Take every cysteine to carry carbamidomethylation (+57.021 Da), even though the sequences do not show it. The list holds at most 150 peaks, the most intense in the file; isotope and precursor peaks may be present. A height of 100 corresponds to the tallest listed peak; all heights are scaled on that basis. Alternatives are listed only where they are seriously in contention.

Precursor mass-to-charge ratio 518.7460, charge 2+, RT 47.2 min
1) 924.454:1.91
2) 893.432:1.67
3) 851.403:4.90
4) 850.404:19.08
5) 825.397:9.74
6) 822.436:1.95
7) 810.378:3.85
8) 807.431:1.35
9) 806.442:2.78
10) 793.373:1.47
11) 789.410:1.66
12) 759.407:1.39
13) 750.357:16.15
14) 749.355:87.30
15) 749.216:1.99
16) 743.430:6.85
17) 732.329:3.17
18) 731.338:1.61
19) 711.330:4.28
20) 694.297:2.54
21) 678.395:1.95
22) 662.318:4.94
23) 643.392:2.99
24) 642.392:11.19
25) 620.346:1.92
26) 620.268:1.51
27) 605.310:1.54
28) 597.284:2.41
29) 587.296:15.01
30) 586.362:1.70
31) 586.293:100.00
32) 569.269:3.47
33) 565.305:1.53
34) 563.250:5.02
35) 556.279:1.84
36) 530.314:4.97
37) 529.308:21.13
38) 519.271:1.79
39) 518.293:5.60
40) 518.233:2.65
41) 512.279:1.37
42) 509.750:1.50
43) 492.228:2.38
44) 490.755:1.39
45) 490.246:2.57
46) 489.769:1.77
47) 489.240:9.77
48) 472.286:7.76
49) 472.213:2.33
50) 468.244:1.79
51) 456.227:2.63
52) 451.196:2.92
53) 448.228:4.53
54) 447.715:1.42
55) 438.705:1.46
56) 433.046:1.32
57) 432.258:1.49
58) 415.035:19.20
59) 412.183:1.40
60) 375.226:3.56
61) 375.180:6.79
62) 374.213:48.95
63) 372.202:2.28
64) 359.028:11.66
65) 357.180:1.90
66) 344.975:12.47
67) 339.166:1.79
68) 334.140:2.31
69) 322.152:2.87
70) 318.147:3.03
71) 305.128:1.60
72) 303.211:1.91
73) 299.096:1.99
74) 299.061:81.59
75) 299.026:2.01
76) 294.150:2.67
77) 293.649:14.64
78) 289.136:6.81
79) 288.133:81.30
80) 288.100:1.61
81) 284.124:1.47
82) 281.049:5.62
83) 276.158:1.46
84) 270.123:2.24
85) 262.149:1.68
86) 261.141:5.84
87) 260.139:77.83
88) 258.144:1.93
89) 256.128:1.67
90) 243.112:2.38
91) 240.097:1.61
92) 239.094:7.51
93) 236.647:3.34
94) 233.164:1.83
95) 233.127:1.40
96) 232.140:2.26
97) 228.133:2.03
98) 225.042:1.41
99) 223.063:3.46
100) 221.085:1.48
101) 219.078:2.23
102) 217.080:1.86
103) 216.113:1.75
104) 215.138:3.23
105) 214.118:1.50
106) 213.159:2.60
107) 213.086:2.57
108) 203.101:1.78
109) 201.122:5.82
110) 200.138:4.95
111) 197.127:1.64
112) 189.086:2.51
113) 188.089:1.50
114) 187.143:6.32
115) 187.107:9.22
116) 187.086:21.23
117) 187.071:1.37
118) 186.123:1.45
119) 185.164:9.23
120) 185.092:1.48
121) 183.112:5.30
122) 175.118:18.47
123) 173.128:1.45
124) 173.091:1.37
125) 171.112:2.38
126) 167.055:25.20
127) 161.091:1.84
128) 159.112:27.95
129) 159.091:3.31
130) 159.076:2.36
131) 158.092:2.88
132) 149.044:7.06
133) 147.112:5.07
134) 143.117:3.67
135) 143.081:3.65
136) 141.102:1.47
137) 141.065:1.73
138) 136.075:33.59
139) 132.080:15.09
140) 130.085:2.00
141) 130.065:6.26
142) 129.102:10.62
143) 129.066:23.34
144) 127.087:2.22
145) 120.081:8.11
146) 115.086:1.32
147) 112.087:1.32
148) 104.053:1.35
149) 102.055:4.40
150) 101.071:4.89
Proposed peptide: TWYPDAGAR (very strong)
Mods: none; Calculated monoisotopic mass: 1035.4774 Da; Intensity explained: 50%; Bonds covered: 5 of 8; Species: Marchantia polymorpha
Peak assignments: 175.118 = y1, 374.213 = y4, 489.240 = y5, 586.293 = y6, 293.649 = y6(2+), 749.355 = y7, 375.180 = y7(2+), 288.133 = b2, 451.196 = b3, 158.092 = y1-NH3, 472.213 = y5-NH3, 569.269 = y6-NH3, 731.338 = y7-H2O, 732.329 = y7-NH3, 270.123 = b2-H2O, 260.139 = a2, 101.071 = int(AG-CO), 129.066 = int(AG), 159.076 = int(DA-CO), 185.092 = int(PD-CO), 187.071 = int(DA), 213.086 = int(PD), 284.124 = int(PDA), 412.183 = int(PDAGA), 112.087 = imm R-NH3, 136.075 = imm Y, 159.091 = imm W, 261.141 = a2 iso1, 289.136 = b2 iso1, 294.150 = y6(2+) iso1, 490.246 = y5 iso1, 587.296 = y6 iso1, 750.357 = y7 iso1

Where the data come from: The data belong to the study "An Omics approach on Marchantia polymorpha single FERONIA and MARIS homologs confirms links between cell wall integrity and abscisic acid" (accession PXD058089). Taxon: Marchantia polymorpha. Sample conditions: run type: fraction series; material: thallus with rhizoids; pooled conditions: Tak-1, Tak-2, Mpfer-1, Mpmri-1; extract: strong cation exchange fractionation; fraction: SCX fraction 6. Enzyme: trypsin. Precursors were fragmented using HCD; instrument: Q Exactive Plus.